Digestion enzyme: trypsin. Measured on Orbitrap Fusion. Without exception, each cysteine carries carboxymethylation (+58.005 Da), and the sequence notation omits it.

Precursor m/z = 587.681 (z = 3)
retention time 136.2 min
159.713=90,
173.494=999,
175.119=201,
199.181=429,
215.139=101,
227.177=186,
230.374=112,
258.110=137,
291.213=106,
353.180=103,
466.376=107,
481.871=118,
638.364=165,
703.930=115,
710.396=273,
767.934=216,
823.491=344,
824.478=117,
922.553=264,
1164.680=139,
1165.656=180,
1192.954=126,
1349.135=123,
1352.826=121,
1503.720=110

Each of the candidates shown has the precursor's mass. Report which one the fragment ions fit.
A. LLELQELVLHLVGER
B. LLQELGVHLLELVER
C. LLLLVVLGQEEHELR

Select A (LLELQELVLHLVGER).

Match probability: 0.99
Ions assigned:
y1	175.119
a2	199.181
b2	227.177
int. QE	258.110
y11-NH3^2	638.364
y6	710.396
y13^2	767.934
y7	823.491
y14^2	824.478
y8	922.553
y10	1164.680